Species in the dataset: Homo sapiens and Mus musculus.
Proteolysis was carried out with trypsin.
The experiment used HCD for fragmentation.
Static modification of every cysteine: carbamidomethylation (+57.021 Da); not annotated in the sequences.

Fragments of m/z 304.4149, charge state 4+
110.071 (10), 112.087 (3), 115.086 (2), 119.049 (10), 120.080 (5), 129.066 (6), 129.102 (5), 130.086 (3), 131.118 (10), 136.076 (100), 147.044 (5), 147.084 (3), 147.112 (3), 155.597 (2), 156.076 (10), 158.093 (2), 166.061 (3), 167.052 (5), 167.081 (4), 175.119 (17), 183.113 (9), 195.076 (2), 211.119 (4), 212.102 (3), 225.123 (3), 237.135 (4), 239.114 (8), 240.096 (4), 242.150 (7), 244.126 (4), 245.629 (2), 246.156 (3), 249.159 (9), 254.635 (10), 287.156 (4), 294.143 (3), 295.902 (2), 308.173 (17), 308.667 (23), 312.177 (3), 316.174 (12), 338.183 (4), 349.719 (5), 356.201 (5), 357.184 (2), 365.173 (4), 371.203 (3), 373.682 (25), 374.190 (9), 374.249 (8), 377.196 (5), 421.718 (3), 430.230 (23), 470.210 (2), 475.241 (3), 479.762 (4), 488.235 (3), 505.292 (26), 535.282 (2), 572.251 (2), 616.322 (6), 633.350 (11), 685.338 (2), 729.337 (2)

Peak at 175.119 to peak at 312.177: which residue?
They sit 137.058 apart, and that matches histidine (H) (residue mass 137.059).

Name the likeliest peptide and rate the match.
QQVLDRYHR
Probability correct: 0.99

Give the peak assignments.
175.119 [y(1) +R]; 312.177 [y(2) +H]; 475.241 [y(3) +Y]; 316.174 [y(4)++ +R]; 211.119 [y(4)+++]; 430.230 [y(6)++ +LD]; 287.156 [y(6)+++]; 479.762 [y(7)++ +V]; 158.093 [y(1)-NH3]; 729.337 [y(5)-NH3]; 365.173 [y(5)-NH3++]; 421.718 [y(6)-NH3++]; 535.282 [y(8)-NH3++]; 239.114 [b(2)-H2O]; 240.096 [b(2)-NH3]; 338.183 [b(3)-H2O]; 110.071 [immonium H]; 112.087 [immonium R-NH3]; 136.076 [immonium Y]

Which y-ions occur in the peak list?
y1, y2, y3, y4, y6 and y7.